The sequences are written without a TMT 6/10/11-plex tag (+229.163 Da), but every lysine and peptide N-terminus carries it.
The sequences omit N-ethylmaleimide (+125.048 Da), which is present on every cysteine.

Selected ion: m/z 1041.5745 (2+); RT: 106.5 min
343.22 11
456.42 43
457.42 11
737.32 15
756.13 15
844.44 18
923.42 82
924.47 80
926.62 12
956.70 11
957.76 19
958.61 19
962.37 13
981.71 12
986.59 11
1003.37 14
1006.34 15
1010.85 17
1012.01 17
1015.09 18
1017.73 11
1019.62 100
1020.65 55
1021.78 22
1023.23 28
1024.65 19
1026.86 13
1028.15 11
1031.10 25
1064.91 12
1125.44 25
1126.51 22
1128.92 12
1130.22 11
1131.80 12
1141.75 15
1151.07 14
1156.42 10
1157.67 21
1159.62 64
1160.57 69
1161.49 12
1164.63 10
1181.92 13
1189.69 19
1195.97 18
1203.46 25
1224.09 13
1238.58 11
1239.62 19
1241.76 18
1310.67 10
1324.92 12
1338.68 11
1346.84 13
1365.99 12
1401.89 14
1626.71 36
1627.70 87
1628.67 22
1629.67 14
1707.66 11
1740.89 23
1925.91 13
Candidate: ILPQYLSN(deam)WTMEK
Reliability: 99%
Mods: deamidation on N8
Formula: C91[13C]8H154N18[15N]2O26S
Calculated monoisotopic mass: 2081.1273 Da
Precursor mass error: +3.4 ppm
Intensity explained: 26%
Cleavages seen: 7 of 12
Protein match: Apoptosis-inducing factor 1, mitochondrial (Aifm1, Q9Z0X1)
Taxon: Mus musculus
Measured neutral mass: 2081.134 Da
Order taken from the database: P3-Q4, S7-N8, T10-K13
Peak assignments:
mz,ion
923.42,y5
1159.62,b8
456.42,b2
1626.71,y11
1125.44,y7
1126.51,y7 isotope
957.76,b6
844.44,b5
737.32,y4
1141.75,b8-H2O
1401.89,y9
1238.58,y8
343.22,b1
457.42,b2 isotope

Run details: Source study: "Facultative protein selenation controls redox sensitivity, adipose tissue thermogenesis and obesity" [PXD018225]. This sample is of Mus musculus origin. The protein sample was treated with trypsin for digestion. Fragmentation: CID; instrument: LTQ Orbitrap Velos. Fragment tolerance: 0.5 m/z.